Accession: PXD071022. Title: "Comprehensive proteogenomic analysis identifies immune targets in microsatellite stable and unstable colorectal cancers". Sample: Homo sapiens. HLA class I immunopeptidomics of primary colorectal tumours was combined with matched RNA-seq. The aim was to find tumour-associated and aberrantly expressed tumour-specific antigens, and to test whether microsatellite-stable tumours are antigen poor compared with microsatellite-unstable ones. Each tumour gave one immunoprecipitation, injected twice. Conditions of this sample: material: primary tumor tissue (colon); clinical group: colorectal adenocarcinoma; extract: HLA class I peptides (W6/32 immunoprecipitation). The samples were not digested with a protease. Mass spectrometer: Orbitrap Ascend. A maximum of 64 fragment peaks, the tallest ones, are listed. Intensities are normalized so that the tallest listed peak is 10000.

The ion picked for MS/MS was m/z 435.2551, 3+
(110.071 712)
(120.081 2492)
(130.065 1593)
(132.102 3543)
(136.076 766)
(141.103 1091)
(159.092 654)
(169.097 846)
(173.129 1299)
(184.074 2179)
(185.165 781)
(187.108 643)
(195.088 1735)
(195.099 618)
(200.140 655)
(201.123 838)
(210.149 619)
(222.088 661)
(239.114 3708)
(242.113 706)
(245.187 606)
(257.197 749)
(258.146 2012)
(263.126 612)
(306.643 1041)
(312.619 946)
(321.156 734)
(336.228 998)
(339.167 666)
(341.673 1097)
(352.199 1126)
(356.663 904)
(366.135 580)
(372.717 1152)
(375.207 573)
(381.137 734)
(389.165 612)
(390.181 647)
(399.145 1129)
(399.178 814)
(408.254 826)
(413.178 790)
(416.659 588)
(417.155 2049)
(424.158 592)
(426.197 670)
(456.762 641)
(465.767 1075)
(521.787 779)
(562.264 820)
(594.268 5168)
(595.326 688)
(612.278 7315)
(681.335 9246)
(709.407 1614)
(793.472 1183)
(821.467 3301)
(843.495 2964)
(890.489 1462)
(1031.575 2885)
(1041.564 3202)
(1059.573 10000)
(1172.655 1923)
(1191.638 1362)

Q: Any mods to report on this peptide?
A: No, none.

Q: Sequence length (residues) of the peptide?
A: 11 amino acid residues.

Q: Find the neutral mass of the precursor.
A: Mass (neutral) 1302.743 Da, computed as (m/z − 1.00728) × 3.

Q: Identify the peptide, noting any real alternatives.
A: THLHRVVSELL
Certainty: 99%
Lower-ranked matches: none in contention

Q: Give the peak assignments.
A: imm. H = 110.071, y1 = 132.102, b2 = 239.114, y2 = 245.187, b3 = 352.199, b6^2+ = 372.717, y7^2+ = 408.254, b8-H2O^2+ = 456.762, b8^2+ = 465.767, b7 = 843.495, a9 = 1031.575, b9-H2O = 1041.564, b9 = 1059.573, b10 = 1172.655

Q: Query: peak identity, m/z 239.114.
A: What appears at m/z 239.114 is b2, namely the first 2 residues (TH), charge 1+.

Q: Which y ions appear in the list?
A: y1, y2 and y7.

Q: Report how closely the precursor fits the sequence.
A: Using the theoretical m/z of 435.2542, one obtains an error of +2.0 ppm.

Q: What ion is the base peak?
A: What appears at m/z 1059.573 is b9, namely the first 9 residues (THLHRVVSE), charge 1+.